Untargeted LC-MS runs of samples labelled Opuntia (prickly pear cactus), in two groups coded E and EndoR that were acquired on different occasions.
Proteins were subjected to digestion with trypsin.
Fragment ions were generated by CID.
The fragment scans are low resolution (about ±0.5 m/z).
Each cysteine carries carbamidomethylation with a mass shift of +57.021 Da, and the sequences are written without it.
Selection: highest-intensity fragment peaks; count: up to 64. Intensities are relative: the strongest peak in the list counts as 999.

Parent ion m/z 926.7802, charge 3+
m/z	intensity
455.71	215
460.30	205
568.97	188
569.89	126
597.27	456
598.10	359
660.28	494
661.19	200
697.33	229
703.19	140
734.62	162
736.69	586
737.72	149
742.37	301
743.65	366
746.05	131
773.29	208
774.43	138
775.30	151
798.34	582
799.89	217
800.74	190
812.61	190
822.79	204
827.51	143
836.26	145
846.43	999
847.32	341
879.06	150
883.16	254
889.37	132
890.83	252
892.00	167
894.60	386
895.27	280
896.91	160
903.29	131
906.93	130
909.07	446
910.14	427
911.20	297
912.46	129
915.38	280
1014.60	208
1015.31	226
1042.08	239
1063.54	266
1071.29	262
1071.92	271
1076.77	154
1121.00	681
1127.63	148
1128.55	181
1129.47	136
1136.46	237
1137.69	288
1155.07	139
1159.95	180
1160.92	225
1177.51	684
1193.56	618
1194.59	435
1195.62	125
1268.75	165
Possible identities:
* LESGHEEEMLTETVGPEHIAEVVSR - firm
Elemental formula: C117H188N32O44S | Calculated mass: 2777.3178 Da | Precursor mass error: +0.4 ppm | Explained intensity: 28% | Cleavages seen: 11 of 24 | Observed mass: 2777.319 Da
Ion assignments:
455.71	215	unknown
460.30	205	y4
568.97	188	unknown
569.89	126	unknown
597.27	456	y11++
598.10	359	unknown
660.28	494	y6
661.19	200	y6 isotope
697.33	229	y13++
703.19	140	unknown
734.62	162	unknown
736.69	586	unknown
737.72	149	unknown
742.37	301	unknown
743.65	366	b13++
746.05	131	unknown
773.29	208	y7
774.43	138	unknown
775.30	151	unknown
798.34	582	y21+++
799.89	217	unknown
800.74	190	unknown
812.61	190	y15++
822.79	204	unknown
827.51	143	unknown
836.26	145	unknown
846.43	999	unknown
847.32	341	unknown
879.06	150	unknown
883.16	254	unknown
889.37	132	unknown
890.83	252	unknown
892.00	167	unknown
894.60	386	unknown
895.27	280	unknown
896.91	160	unknown
903.29	131	unknown
906.93	130	unknown
909.07	446	unknown
910.14	427	unknown
911.20	297	unknown
912.46	129	unknown
915.38	280	unknown
1014.60	208	unknown
1015.31	226	unknown
1042.08	239	unknown
1063.54	266	y19++
1071.29	262	unknown
1071.92	271	unknown
1076.77	154	unknown
1121.00	681	unknown
1127.63	148	unknown
1128.55	181	unknown
1129.47	136	unknown
1136.46	237	y10
1137.69	288	unknown
1155.07	139	unknown
1159.95	180	b21++
1160.92	225	unknown
1177.51	684	unknown
1193.56	618	y11
1194.59	435	y11 isotope
1195.62	125	unknown
1268.75	165	y23++